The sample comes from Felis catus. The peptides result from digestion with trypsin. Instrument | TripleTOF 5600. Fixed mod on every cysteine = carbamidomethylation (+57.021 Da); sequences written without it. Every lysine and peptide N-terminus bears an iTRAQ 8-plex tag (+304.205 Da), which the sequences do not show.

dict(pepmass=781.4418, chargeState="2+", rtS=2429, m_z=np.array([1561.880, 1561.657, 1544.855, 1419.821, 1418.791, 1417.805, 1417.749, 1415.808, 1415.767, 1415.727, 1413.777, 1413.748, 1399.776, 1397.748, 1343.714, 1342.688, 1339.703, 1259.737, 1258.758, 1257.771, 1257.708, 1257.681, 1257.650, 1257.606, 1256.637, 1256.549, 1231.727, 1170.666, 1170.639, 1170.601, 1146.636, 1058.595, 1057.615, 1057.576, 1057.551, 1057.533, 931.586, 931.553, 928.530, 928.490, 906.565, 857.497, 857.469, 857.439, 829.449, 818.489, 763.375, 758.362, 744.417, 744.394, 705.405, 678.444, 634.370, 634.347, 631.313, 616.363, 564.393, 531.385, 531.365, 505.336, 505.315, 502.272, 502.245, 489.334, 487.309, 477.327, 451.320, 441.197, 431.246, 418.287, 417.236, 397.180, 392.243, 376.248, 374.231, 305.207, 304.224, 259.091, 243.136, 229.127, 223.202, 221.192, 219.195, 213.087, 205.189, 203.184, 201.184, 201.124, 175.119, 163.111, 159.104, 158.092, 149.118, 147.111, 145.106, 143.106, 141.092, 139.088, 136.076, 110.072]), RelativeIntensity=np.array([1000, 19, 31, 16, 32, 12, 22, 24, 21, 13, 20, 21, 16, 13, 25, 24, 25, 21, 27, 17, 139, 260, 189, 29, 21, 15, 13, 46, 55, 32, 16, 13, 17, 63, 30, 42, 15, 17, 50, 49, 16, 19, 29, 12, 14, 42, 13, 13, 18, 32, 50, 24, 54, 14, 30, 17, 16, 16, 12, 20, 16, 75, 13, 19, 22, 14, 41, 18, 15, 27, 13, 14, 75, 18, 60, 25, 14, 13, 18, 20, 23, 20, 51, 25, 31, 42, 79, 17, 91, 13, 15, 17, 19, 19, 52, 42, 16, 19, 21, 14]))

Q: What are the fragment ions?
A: 175.119 [y1 +R], 502.272 [y5], 631.313 [y6 +E], 744.394 [y7 +L], 857.497 [y8 +L], 928.530 [y9 +A], 1057.576 [y10 +E], 1170.639 [y11 +I], 392.243 [b1 +S], 505.336 [b2 +I], 634.370 [b3 +E], 705.405 [b4 +A], 818.489 [b5 +L], 931.586 [b6 +L], 158.092 [y1-NH3], 229.127 [y2-NH3], 487.309 [b2-H2O], 616.363 [b3-H2O], 1170.666 [b9-H2O], 477.327 [a2], 1561.880 [precursor]

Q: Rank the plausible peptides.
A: SIEALLEAGQAR (99%)

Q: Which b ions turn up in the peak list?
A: b1, b2, b3, b4, b5 and b6.